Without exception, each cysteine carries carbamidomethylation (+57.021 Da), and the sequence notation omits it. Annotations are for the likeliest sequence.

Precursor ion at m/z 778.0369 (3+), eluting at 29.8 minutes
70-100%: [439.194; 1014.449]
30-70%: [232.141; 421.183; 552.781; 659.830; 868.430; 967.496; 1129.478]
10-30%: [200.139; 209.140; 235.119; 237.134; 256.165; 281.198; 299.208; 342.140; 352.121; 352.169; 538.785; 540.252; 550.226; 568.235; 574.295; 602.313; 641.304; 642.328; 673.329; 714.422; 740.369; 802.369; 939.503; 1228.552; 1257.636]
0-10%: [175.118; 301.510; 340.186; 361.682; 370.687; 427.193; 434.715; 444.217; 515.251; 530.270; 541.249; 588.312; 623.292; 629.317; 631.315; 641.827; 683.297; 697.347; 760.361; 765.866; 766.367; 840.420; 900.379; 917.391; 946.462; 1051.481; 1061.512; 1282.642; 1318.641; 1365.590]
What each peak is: 175.12 -> y1 +R; 232.14 -> y2 +G; 444.22 -> y4 +PD; 515.25 -> y5 +A; 673.33 -> y7 +AS; 802.37 -> y8 +E; 917.39 -> y9 +D; 1014.45 -> y10 +P; 1129.48 -> y11 +D; 1228.55 -> y12 +V; 1365.59 -> y13 +H; 683.30 -> y13(2+); 540.25 -> b6; 641.30 -> b7 +T; 740.37 -> b8 +V; 370.69 -> b8(2+); 868.43 -> b9 +Q; 434.72 -> b9(2+); 967.50 -> b10 +V; 552.78 -> b11(2+) +H; 602.31 -> b12(2+) +V; 1318.64 -> b13 +D; 659.83 -> b13(2+); 765.87 -> b15(2+) +PD; 427.19 -> y4-NH3; 900.38 -> y9-NH3; 1051.48 -> y21-NH3(2+); 623.29 -> b7-H2O; 361.68 -> b8-H2O(2+); 939.50 -> a10; 209.14 -> int. VH-CO; 237.13 -> int. VH; 766.37 -> b15(2+) iso1
Rank 1: RGGPGDTVQVHVDPDEASAPDGR - 99%
Mods: none
Formula: C95H150N32O37
Theoretical neutral mass: 2331.0840 Da
Precursor error: +2.1 ppm
Bond coverage: 15 of 22
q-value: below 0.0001
Stretches of unproven order: R1-D6, A17-S18, P20-D21

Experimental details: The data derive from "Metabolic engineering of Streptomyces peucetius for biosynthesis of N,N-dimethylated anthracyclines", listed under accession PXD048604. Species of origin: Streptomyces peucetius subsp. caesius. The proteins were cleaved with trypsin. Instrument used: Q Exactive HF. Fragmentation used: HCD.